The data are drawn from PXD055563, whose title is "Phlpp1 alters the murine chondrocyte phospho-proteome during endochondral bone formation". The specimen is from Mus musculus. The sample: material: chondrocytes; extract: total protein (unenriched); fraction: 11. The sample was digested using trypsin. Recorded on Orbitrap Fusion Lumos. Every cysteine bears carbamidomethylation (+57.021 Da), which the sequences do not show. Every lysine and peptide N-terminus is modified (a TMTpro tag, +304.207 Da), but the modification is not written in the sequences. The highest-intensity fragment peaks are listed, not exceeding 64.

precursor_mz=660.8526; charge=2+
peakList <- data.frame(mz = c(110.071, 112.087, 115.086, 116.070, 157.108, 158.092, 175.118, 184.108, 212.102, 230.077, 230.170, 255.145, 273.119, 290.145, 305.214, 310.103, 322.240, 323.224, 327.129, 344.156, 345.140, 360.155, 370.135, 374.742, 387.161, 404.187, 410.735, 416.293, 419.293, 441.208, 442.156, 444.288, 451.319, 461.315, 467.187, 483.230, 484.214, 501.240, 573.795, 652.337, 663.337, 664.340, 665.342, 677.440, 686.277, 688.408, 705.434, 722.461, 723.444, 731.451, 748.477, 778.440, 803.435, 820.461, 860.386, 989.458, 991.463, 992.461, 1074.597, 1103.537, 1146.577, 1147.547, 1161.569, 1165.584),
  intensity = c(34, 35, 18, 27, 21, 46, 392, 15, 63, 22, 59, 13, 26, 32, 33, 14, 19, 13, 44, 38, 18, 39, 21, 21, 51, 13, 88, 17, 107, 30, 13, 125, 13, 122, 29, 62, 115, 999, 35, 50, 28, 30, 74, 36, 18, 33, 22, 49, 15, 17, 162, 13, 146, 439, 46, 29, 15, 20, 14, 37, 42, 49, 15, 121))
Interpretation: RPFDPNDR
Match confidence: firm
PTMs: only the fixed ones
Theoretical neutral mass: 1319.6907 Da
Explained intensity: 70%
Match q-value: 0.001
Source protein: Serine/arginine-rich splicing factor 7 (Srsf7, Q8BL97)
Precursor neutral mass: 1319.691 Da
Explained peaks:
ion	m/z
R-NH3 immonium	112.087
y1-H2O	157.108
y1-NH3	158.092
y1	175.118
internal PN-CO	184.108
internal PN	212.102
internal ND	230.077
y2-NH3	273.119
y2	290.145
intact tag	305.214
internal DPN	327.129
internal PFD	360.155
y3-NH3	387.161
y3	404.187
b4++	410.735
internal DPND	442.156
b1	461.315
y4-H2O	483.230
y4-NH3	484.214
y4	501.240
b7++	573.795
precursor-NH3++	652.337
a3	677.440
internal PFDPND	686.277
b3-NH3	688.408
b3	705.434
b4-NH3	803.435
b4	820.461
y7	860.386
b7	1146.577